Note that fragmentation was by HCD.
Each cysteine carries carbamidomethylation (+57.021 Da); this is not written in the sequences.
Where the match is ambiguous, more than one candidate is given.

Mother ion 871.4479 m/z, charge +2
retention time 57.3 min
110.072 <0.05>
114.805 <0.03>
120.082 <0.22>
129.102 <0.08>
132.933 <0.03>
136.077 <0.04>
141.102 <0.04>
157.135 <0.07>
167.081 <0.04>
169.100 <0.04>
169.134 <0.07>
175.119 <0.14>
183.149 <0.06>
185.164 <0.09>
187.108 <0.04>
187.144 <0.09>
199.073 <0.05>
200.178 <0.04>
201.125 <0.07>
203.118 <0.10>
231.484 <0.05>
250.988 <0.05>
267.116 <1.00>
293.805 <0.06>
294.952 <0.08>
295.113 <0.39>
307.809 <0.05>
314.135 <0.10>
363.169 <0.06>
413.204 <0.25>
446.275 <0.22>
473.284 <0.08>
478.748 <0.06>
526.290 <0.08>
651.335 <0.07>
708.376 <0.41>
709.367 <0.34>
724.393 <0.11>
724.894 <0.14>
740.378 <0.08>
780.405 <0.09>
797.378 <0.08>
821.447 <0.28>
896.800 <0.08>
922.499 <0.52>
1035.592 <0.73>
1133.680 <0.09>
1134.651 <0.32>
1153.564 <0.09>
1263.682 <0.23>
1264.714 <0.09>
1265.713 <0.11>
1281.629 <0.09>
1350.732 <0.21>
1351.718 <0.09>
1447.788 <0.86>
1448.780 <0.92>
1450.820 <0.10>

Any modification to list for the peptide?
Yes, record oxidation on M1.

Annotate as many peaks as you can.
m/z 175.12: y1 +R
m/z 446.28: y4 +SAL
m/z 708.38: y6 +FD
m/z 821.45: y7 +I
m/z 922.50: y8 +T
m/z 1035.59: y9 +L
m/z 1134.65: y10 +V
m/z 1263.68: y11 +E
m/z 1350.73: y12 +S
m/z 1447.79: y13 +P
m/z 724.39: y13²⁺
m/z 295.11: b2 +M(ox)F
m/z 267.12: a2
m/z 314.14: PSE internal
m/z 413.20: PSEV internal
m/z 526.29: PSEVL internal
m/z 120.08: immonium F
m/z 724.89: y13²⁺ M+1
m/z 1448.78: y13 M+1

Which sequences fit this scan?
M(ox)FPSEVLTIFDSALR (confidence 0.99)